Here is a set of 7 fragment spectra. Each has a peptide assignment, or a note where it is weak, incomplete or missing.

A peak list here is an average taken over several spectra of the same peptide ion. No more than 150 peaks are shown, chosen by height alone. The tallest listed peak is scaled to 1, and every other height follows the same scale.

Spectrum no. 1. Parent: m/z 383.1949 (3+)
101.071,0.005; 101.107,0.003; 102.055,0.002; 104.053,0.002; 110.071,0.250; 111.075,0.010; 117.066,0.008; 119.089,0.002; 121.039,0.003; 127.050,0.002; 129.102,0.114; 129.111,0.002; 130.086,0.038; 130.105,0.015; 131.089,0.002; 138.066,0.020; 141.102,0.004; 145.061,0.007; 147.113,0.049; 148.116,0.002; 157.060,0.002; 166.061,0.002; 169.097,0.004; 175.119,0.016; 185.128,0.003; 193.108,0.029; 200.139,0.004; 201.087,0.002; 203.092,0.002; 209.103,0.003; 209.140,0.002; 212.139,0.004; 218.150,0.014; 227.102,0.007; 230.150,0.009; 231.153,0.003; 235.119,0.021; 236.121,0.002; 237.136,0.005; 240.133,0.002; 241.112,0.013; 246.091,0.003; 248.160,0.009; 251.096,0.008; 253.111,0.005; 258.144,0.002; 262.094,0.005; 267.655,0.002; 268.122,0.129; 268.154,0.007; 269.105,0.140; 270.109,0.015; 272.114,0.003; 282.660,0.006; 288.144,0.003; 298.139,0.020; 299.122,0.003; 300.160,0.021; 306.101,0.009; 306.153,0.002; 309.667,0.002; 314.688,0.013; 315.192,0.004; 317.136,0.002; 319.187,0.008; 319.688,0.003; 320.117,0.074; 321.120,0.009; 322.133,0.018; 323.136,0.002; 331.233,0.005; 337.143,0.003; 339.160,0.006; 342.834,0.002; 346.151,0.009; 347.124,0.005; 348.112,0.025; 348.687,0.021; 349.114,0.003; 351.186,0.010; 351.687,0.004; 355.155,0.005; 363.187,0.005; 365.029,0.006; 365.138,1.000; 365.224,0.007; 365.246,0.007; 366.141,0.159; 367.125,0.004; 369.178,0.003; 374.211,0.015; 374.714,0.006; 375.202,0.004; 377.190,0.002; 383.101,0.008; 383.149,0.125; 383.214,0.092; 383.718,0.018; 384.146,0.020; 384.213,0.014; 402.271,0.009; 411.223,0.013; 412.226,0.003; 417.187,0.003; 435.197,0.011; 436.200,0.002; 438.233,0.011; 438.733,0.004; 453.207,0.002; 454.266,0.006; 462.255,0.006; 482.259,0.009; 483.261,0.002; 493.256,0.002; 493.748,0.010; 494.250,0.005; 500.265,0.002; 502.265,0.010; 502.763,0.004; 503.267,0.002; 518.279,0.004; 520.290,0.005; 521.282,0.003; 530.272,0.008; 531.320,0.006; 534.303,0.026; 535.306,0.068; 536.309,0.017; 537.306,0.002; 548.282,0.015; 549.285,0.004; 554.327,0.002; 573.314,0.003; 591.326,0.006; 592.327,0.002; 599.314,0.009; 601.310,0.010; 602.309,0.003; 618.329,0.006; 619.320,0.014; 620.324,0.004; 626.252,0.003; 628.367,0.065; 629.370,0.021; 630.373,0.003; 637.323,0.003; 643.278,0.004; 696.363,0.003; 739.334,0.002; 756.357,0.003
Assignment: GSQNRDEITK - tentative, 60%
What each peak is:
* 101.071 = imm(Q)
* 101.107 = imm(K)
* 102.055 = imm(E)
* 117.066 = a2
* 127.050 = b2-H2O
* 129.102 = y1-H2O
* 129.111 = imm(R)
* 130.086 = y1-NH3
* 130.105 = y1-H2O 13C
* 131.089 = y1-NH3 13C
* 145.061 = b2
* 147.113 = y1
* 148.116 = y1 13C
* 230.150 = y2-H2O
* 231.153 = y2-H2O 13C
* 237.136 = y4-NH3++
* 248.160 = y2
* 377.190 = precursor-H2O+++
* 438.233 = y7++
* 438.733 = y7++ 13C
* 493.256 = y8-H2O++
* 493.748 = y8-NH3++
* 494.250 = y8-NH3++ 13C
* 502.265 = y8++
* 502.763 = y8++ 13C
* 503.267 = y8++ 13C2

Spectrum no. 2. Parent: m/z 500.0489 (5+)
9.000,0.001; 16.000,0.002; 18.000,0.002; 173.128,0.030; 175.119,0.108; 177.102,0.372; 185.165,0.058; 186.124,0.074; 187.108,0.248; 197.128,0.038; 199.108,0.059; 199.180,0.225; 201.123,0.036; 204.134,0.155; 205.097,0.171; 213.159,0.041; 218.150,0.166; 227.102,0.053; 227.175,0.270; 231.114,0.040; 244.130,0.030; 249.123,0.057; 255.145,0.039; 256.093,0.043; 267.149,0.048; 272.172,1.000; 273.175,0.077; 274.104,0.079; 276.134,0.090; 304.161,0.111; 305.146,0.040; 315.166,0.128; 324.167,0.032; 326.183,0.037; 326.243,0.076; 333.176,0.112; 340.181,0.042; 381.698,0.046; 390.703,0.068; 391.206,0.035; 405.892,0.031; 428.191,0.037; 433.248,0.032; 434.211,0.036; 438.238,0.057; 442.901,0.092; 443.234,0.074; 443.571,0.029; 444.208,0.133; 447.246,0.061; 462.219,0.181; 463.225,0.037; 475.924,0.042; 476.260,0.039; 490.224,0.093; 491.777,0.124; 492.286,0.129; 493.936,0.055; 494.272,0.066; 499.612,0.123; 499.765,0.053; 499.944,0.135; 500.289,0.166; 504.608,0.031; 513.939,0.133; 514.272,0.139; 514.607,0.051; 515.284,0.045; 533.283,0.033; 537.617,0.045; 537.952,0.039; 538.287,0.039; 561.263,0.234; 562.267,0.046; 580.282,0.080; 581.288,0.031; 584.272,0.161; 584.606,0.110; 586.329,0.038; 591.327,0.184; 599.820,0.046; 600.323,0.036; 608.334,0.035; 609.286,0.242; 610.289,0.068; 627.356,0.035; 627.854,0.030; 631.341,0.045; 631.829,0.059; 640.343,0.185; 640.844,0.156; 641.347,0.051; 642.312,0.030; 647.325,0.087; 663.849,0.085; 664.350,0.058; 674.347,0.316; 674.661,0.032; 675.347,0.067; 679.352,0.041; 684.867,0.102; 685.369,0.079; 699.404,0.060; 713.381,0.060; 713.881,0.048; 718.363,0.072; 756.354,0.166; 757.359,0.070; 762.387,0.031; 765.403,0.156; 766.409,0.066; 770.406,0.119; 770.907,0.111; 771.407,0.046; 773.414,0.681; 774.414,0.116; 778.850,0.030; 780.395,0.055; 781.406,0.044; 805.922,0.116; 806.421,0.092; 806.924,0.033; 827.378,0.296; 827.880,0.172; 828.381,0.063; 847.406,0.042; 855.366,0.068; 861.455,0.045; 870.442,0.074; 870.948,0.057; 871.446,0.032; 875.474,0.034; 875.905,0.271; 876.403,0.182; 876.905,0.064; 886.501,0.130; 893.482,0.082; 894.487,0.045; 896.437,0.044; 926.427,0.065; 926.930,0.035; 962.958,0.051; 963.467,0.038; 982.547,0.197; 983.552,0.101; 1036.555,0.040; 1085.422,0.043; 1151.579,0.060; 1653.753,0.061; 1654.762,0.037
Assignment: GKEQHVTIPAHQVN(deam)AEFFEEGK - confident, 99%
What each peak is:
* 186.124 = b2
* 187.108 = y2-NH3
* 204.134 = y2
* 305.146 = y5++
* 315.166 = b3
* 333.176 = y3
* 340.181 = b6++
* 381.698 = b7-H2O++
* 390.703 = b7++
* 391.206 = b7++ 13C
* 434.211 = int. PAHQ
* 438.238 = b8-H2O++
* 442.901 = b12+++
* 443.234 = b12+++ 13C
* 443.571 = b12+++ 13C2
* 444.208 = y4-H2O
* 447.246 = b8++
* 462.219 = y4
* 463.225 = y4 13C
* 475.924 = b13+++
* 476.260 = b13+++ 13C
* 533.283 = int. PAHQV
* 580.282 = b5
* 581.288 = b5 13C
* 599.820 = b11++
* 600.323 = b11++ 13C
* 609.286 = y5
* 610.289 = y5 13C
* 663.849 = b12++
* 664.350 = b12++ 13C
* 679.352 = b6
* 713.381 = b13++
* 713.881 = b13++ 13C
* 756.354 = y6
* 757.359 = y6 13C
* 762.387 = b7-H2O
* 780.395 = b7
* 781.406 = b7 13C
* 875.474 = b8-H2O
* 893.482 = b8
* 894.487 = b8 13C

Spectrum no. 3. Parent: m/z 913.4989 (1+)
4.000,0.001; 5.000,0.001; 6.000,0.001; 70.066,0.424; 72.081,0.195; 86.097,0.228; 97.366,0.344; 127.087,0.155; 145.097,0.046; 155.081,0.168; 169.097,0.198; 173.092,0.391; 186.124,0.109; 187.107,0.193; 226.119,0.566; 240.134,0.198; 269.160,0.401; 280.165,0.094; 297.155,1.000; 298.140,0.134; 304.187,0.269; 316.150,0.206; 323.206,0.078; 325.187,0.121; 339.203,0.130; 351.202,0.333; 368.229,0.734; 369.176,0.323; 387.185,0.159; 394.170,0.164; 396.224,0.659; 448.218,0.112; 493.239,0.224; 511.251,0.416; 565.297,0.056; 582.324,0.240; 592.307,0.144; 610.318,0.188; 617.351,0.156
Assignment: GPAAVN(deam)VTAI - confident, 99%
What each peak is:
* 70.066 = imm(P)
* 72.081 = imm(V)
* 86.097 = imm(L/I)
* 127.087 = a2
* 145.097 = int. TA-CO
* 155.081 = b2
* 169.097 = int. PA
* 173.092 = int. TA
* 226.119 = b3
* 240.134 = int. PAA
* 269.160 = a4
* 297.155 = b4
* 298.140 = int. N(deam)VT-H2O
* 304.187 = y3
* 316.150 = int. N(deam)VT
* 339.203 = int. PAAV
* 368.229 = a5
* 387.185 = int. N(deam)VTA
* 396.224 = b5
* 493.239 = b6-H2O
* 511.251 = b6
* 582.324 = a7
* 592.307 = b7-H2O
* 610.318 = b7
* 617.351 = y6

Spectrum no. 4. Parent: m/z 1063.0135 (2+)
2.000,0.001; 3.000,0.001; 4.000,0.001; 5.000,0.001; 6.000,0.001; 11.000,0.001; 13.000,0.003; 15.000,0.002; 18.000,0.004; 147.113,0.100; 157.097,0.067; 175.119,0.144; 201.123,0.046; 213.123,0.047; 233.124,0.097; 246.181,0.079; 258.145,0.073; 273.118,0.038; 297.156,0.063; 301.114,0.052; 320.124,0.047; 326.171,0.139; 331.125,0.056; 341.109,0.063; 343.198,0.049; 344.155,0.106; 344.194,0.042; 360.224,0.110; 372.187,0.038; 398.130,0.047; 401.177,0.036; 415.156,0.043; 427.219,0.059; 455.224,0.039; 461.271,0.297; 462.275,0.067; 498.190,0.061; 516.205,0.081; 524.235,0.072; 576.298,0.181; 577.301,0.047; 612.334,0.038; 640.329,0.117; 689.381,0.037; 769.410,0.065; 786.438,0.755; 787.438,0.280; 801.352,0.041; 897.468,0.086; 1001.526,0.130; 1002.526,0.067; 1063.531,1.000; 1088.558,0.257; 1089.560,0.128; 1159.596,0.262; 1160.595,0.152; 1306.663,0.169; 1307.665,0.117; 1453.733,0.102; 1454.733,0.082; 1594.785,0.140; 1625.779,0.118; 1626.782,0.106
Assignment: GVTGGQGDFFASSQPLDTNVK - confident, 99%
What each peak is:
* 147.113 = y1
* 157.097 = b2
* 201.123 = int. VT
* 246.181 = y2
* 258.145 = b3
* 297.156 = b4-H2O
* 301.114 = int. QGD
* 320.124 = int. GDF
* 326.171 = int. PLD
* 331.125 = int. DTN
* 343.198 = y3-NH3
* 344.155 = int. TGGQ
* 344.194 = a5
* 360.224 = y3
* 372.187 = b5
* 427.219 = int. PLDT
* 461.271 = y4
* 462.275 = y4 13C
* 576.298 = y5
* 577.301 = y5 13C
* 640.329 = int. PLDTNV
* 689.381 = y6
* 769.410 = y7-NH3
* 786.438 = y7
* 787.438 = y7 13C
* 801.352 = b9-H2O
* 897.468 = y8-NH3
* 1001.526 = y9
* 1002.526 = y9 13C
* 1088.558 = y10
* 1089.560 = y10 13C
* 1159.596 = y11
* 1160.595 = y11 13C
* 1306.663 = y12
* 1307.665 = y12 13C
* 1453.733 = y13
* 1454.733 = y13 13C
* 1625.779 = y15
* 1626.782 = y15 13C

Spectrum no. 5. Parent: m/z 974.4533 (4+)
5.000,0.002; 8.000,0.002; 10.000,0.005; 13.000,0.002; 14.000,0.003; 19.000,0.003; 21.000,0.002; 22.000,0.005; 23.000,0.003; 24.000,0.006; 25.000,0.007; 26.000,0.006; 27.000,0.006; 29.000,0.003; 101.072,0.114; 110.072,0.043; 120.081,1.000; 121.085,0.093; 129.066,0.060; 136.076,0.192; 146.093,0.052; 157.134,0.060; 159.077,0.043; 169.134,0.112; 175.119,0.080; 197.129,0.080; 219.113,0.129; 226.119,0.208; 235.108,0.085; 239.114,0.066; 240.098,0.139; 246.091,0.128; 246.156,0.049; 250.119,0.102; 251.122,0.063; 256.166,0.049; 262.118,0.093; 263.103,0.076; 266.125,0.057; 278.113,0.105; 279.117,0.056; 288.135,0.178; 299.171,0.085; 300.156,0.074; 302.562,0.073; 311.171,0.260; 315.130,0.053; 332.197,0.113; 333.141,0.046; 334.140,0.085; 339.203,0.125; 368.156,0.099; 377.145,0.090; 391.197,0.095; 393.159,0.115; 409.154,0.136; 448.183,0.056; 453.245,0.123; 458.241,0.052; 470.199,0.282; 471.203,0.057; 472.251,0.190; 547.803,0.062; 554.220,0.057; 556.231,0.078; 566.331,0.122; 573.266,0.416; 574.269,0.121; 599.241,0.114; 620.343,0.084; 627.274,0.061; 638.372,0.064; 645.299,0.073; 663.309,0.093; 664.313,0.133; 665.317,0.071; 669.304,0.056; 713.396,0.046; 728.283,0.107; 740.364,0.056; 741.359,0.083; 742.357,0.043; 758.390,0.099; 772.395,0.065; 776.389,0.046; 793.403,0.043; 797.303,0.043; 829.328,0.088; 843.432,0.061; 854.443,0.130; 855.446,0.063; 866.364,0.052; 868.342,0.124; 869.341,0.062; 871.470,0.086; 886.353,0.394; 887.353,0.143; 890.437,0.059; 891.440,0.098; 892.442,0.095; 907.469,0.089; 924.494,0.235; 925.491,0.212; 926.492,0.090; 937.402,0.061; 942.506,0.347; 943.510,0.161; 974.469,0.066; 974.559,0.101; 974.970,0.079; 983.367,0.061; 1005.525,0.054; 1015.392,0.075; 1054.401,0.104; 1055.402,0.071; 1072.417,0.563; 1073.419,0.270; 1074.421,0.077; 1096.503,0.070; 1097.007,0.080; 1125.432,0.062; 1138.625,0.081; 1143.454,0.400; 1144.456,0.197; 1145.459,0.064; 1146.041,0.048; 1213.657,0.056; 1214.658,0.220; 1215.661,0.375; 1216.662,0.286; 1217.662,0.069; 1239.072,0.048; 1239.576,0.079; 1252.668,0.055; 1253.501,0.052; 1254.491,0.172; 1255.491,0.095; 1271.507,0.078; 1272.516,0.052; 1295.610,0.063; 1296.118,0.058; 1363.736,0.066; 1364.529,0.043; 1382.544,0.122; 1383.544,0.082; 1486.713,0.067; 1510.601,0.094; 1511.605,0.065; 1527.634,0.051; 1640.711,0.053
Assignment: GTFPQLNLAPVNFDALFMN(deam)YLQQQAGEGTEEHQDA - leaning, 80% / GTFPQLNLAPVN(deam)FDALFMNYLQQQAGEGTEEHQDA - doubtful, 20%
What each peak is (first sequence):
* 101.072 = imm(Q)
* 110.072 = imm(H)
* 120.081 = imm(F)
* 121.085 = imm(F) 13C
* 129.066 = int. AG
* 136.076 = imm(Y)
* 159.077 = b2
* 169.134 = int. PV-CO
* 197.129 = int. PV
* 226.119 = int. PQ
* 235.108 = int. FD-CO
* 251.122 = int. FM-CO
* 262.118 = int. NF
* 263.103 = int. FD
* 266.125 = int. HQ
* 279.117 = int. FM
* 288.135 = b3-H2O
* 299.171 = int. NLA
* 300.156 = int. DAL
* 311.171 = int. PVN
* 315.130 = y3-H2O
* 332.197 = int. ALF
* 333.141 = y3
* 334.140 = int. FDA
* 339.203 = int. PQL
* 377.145 = int. NFD
* 448.183 = int. NFDA
* 453.245 = int. PQLN
* 458.241 = int. PVNF
* 470.199 = y4
* 471.203 = y4 13C
* 566.331 = int. PQLNL
* 573.266 = int. PVNFD
* 574.269 = int. PVNFD 13C
* 599.241 = y5
* 728.283 = y6
* 741.359 = b7-NH3
* 742.357 = b7-NH3 13C
* 758.390 = b7
* 829.328 = y7
* 854.443 = b8-NH3
* 855.446 = b8-NH3 13C
* 868.342 = y8-H2O
* 869.341 = y8-H2O 13C
* 871.470 = b8
* 886.353 = y8
* 887.353 = y8 13C
* 924.494 = b9-H2O
* 925.491 = b9-H2O 13C
* 926.492 = b9-H2O 13C2
* 942.506 = b9
* 943.510 = b9 13C
* 1015.392 = y9
* 1054.401 = y10-H2O
* 1055.402 = y10-H2O 13C
* 1072.417 = y10
* 1073.419 = y10 13C
* 1074.421 = y10 13C2
* 1138.625 = b11
* 1143.454 = y11
* 1144.456 = y11 13C
* 1145.459 = y11 13C2
* 1252.668 = b12
* 1253.501 = y12-H2O
* 1254.491 = y12-NH3
* 1255.491 = y12-NH3 13C
* 1271.507 = y12
* 1272.516 = y12 13C
* 1382.544 = y13-NH3
* 1383.544 = y13-NH3 13C
* 1510.601 = y14-NH3
* 1511.605 = y14-NH3 13C
* 1527.634 = y14
* 1640.711 = y15

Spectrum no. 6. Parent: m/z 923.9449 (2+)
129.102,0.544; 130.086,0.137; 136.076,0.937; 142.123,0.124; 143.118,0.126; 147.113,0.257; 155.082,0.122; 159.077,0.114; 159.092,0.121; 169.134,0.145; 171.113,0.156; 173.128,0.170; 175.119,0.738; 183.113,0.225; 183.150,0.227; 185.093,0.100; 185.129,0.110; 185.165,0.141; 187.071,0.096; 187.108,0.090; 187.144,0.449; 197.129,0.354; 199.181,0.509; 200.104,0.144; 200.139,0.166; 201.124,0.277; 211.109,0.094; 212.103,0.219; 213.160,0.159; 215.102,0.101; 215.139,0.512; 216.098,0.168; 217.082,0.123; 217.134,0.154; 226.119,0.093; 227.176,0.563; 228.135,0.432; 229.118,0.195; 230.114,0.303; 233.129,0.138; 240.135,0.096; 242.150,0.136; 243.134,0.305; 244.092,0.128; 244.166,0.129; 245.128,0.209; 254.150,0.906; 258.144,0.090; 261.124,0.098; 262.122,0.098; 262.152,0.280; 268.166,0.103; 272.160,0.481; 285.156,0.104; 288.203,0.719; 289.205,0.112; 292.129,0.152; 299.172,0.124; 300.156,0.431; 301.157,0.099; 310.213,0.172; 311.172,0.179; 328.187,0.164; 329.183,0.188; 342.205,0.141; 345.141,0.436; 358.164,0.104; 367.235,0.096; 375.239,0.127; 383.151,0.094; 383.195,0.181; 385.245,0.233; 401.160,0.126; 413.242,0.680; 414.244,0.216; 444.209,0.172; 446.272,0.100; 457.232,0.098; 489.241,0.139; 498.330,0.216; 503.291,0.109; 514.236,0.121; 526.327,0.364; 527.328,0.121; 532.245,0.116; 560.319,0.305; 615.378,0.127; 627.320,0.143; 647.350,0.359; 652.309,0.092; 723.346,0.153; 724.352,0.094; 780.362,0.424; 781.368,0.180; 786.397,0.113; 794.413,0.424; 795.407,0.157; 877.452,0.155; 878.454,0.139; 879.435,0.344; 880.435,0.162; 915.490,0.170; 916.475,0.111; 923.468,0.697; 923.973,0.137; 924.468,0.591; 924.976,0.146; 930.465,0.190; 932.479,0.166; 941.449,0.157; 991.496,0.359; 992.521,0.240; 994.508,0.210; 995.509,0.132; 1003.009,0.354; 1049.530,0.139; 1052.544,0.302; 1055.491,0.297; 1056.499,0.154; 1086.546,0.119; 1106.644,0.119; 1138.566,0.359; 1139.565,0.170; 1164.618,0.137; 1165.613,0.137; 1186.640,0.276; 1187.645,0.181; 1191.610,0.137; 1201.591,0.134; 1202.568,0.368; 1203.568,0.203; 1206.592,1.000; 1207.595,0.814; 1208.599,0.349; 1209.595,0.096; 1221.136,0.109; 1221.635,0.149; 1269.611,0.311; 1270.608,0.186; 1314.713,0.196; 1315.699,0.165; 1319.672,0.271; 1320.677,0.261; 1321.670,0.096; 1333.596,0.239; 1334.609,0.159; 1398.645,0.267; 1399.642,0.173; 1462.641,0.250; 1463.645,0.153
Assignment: GTIIEMFNM(ox)FSGGALSR - confident, 99%
What each peak is:
* 159.077 = b2
* 175.119 = y1
* 242.150 = int. GAL
* 244.166 = a3
* 245.128 = y2-NH3
* 254.150 = b3-H2O
* 262.152 = y2
* 272.160 = b3
* 292.129 = int. FSG
* 299.172 = int. GGAL
* 329.183 = int. GALS
* 367.235 = b4-H2O
* 375.239 = y3
* 385.245 = b4
* 446.272 = y4
* 503.291 = y5
* 560.319 = y6
* 627.320 = b6-H2O
* 647.350 = y7
* 794.413 = y8
* 795.407 = y8 13C
* 877.452 = y9-CH4SO
* 878.454 = y9-CH4SO 13C
* 941.449 = y9
* 991.496 = y10-CH4SO
* 1055.491 = y10
* 1056.499 = y10 13C
* 1138.566 = y11-CH4SO
* 1139.565 = y11-CH4SO 13C
* 1202.568 = y11
* 1203.568 = y11 13C
* 1269.611 = y12-CH4SO
* 1270.608 = y12-CH4SO 13C
* 1333.596 = y12
* 1334.609 = y12 13C
* 1398.645 = y13-CH4SO
* 1399.642 = y13-CH4SO 13C
* 1462.641 = y13
* 1463.645 = y13 13C

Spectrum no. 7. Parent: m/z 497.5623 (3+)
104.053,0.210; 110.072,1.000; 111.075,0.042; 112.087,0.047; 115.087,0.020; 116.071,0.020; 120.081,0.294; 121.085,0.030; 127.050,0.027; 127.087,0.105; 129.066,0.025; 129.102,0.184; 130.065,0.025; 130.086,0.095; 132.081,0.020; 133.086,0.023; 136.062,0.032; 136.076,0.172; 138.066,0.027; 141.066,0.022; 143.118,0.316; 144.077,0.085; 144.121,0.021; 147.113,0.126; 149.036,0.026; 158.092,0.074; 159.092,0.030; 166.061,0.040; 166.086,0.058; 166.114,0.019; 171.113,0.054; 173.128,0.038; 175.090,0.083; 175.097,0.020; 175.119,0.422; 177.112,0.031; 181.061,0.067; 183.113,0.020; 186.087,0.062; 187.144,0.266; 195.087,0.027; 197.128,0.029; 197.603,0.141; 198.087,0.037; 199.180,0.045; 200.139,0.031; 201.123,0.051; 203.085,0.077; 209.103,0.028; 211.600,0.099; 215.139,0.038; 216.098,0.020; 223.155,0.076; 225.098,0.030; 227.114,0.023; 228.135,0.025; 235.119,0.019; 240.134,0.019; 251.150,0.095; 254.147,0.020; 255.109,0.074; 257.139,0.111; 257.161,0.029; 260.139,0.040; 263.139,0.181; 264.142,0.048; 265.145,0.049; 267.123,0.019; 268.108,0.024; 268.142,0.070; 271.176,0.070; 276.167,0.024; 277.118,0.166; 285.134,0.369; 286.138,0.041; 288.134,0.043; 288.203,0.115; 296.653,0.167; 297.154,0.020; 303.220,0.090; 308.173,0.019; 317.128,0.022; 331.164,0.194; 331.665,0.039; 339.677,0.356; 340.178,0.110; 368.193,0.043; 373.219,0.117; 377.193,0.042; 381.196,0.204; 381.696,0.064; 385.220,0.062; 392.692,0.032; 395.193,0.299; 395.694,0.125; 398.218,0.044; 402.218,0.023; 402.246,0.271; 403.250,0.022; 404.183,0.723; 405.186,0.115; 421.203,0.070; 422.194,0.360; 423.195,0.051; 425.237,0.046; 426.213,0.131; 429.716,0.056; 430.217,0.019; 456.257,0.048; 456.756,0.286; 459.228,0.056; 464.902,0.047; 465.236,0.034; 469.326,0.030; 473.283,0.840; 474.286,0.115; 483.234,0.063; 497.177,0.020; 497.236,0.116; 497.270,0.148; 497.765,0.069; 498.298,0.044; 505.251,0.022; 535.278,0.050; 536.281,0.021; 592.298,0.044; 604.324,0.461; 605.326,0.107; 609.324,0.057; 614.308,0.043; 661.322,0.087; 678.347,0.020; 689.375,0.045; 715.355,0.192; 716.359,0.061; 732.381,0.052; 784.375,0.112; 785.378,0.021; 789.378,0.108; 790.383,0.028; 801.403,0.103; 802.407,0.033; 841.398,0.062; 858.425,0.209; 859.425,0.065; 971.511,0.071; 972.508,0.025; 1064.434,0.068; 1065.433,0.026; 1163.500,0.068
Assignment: HFHLGS(ph)QMANIR - confident, 99%
What each peak is:
* 104.053 = imm(M)
* 110.072 = imm(H)
* 111.075 = imm(H) 13C
* 112.087 = imm(R-NH3)
* 120.081 = imm(F)
* 121.085 = imm(F) 13C
* 143.118 = int. LG-CO
* 144.121 = int. LG-CO 13C
* 158.092 = y1-NH3
* 171.113 = int. LG
* 175.090 = int. MA-CO
* 175.119 = y1
* 186.087 = int. AN
* 200.139 = int. NI-CO
* 203.085 = int. MA
* 211.600 = b3++
* 223.155 = int. HL-CO
* 228.135 = int. NI
* 251.150 = int. HL
* 257.139 = a2
* 267.123 = b2-H2O
* 268.142 = b4++
* 271.176 = y2-NH3
* 285.134 = b2
* 286.138 = b2 13C
* 288.203 = y2
* 296.653 = b5++
* 297.154 = b5++ 13C
* 308.173 = int. HLG
* 317.128 = int. MAN
* 331.164 = b6-H3PO4++
* 331.665 = b6-H3PO4++ 13C
* 385.220 = y3-NH3
* 395.193 = b7-H3PO4++
* 395.694 = b7-H3PO4++ 13C
* 398.218 = int. FHL
* 402.246 = y3
* 403.250 = y3 13C
* 404.183 = b3-H2O
* 405.186 = b3-H2O 13C
* 422.194 = b3
* 423.195 = b3 13C
* 429.716 = y8-H3PO4++
* 430.217 = int. MANI
* 456.257 = y4-NH3
* 464.902 = precursor-H3PO4+++
* 465.236 = precursor-H3PO4+++ 13C
* 473.283 = y4
* 474.286 = y4 13C
* 535.278 = b4
* 536.281 = b4 13C
* 592.298 = b5
* 604.324 = y5
* 605.326 = y5 13C
* 661.322 = b6-H3PO4
* 715.355 = y6-NH3
* 716.359 = y6-NH3 13C
* 732.381 = y6
* 789.378 = b7-H3PO4
* 790.383 = b7-H3PO4 13C
* 801.403 = y7-H3PO4
* 802.407 = y7-H3PO4 13C
* 858.425 = y8-H3PO4
* 859.425 = y8-H3PO4 13C
* 971.511 = y9-H3PO4
* 972.508 = y9-H3PO4 13C

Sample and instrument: Derived from Escherichia coli. Fragmented by HCD.